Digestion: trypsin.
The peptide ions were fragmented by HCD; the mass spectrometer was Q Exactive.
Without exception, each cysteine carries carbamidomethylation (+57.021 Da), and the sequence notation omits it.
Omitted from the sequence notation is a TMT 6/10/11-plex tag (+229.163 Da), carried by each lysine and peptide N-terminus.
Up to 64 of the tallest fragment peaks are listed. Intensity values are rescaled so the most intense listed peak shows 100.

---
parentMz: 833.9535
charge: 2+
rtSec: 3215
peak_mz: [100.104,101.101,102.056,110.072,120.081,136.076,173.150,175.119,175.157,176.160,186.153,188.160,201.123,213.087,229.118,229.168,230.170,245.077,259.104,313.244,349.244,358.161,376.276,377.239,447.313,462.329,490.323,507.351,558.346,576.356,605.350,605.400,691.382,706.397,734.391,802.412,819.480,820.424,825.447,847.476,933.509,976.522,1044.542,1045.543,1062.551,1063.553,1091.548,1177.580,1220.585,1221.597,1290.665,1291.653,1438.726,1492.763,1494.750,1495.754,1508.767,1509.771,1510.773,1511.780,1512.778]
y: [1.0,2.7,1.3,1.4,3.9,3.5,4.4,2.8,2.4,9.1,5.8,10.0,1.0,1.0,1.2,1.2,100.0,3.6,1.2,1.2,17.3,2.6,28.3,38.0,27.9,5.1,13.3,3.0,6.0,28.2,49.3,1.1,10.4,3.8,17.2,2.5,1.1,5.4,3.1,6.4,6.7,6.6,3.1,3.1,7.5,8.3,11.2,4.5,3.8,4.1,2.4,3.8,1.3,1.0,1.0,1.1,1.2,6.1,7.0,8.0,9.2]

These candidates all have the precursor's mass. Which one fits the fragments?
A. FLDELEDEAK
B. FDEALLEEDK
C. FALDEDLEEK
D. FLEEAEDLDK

Candidate A. Ion types: b and y; matched: 17 for A, 3 for B, 3 for C and 5 for D.

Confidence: 0.99
Labelled peaks: 376.276 -> y1 | 447.313 -> y2 | 576.356 -> y3 | 691.382 -> y4 | 820.424 -> y5 | 933.509 -> y6 | 1062.551 -> y7 | 1177.580 -> y8 | 1290.665 -> y9 | 377.239 -> b1 | 490.323 -> b2 | 605.350 -> b3 | 734.391 -> b4 | 847.476 -> b5 | 976.522 -> b6 | 1091.548 -> b7 | 1220.585 -> b8 | 558.346 -> y3-H2O | 802.412 -> y5-H2O | 1044.542 -> y7-H2O | 349.244 -> a1 | 462.329 -> a2 | 706.397 -> a4 | 819.480 -> a5 | 1063.553 -> a7 | 201.123 -> internal LD-CO | 229.118 -> internal LD | 245.077 -> internal DE | 358.161 -> internal LDE | 102.056 -> immonium E | 120.081 -> immonium F | 230.170 -> tag ion | 1045.543 -> y7-H2O+i | 1221.597 -> b8+i